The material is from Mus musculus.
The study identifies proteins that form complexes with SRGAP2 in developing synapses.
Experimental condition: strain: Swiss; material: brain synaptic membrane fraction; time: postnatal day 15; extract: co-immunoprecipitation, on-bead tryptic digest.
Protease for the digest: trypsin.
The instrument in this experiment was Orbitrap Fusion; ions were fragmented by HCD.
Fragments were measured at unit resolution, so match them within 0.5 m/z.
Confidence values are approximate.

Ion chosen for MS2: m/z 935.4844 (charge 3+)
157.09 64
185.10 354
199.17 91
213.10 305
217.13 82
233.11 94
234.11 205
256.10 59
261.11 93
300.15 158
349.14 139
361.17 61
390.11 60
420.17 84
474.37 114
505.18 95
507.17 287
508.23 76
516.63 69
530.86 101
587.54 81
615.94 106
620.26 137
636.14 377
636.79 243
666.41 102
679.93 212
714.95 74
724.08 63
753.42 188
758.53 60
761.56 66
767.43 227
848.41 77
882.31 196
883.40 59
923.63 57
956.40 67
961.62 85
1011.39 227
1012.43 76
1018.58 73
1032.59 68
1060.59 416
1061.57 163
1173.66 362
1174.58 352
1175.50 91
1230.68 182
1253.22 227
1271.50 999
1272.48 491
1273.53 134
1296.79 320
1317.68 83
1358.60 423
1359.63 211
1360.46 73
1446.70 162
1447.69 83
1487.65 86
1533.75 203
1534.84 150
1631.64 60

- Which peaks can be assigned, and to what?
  {"y2 +SK": 234.11, "y3 +D": 349.14, "y4 +A": 420.17, "y5 +S": 507.17, "y6 +L": 620.26, "y8 +DF": 882.31, "y9 +E": 1011.39, "y11 +PY": 1271.50, "y11++": 636.14, "y12 +S": 1358.60, "y12++": 679.93, "y13 +E": 1487.65, "y15 +GS": 1631.64, "y23++": 1253.22, "y24++ +S": 1296.79, "b2 +VL": 213.10, "b3 +S": 300.15, "b4++ +P": 199.17, "b6 +LR": 666.41, "b7 +S": 753.42, "b9++ +PP": 474.37, "b10 +L": 1060.59, "b10++": 530.86, "b11 +L": 1173.66, "b11++": 587.54, "b12 +G": 1230.68, "b12++": 615.94, "b13 +S": 1317.68, "b14 +E": 1446.70, "b14++": 724.08, "b15 +S": 1533.75, "y2-NH3": 217.13, "b14-H2O++": 714.95, "b15-H2O++": 758.53, "a2": 185.10, "a10": 1032.59, "y7 or b15++": 767.43, "y5 iso1": 508.23, "y8 iso1": 883.40, "y9 iso1": 1012.43, "b10 iso1": 1061.57, "y11 iso1": 1272.48, "y12 iso1": 1359.63, "b14 iso1": 1447.69, "b15 iso1": 1534.84}

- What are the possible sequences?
  VLSPLRSPPLLGSESPYEDFLSADSK, probability 0.99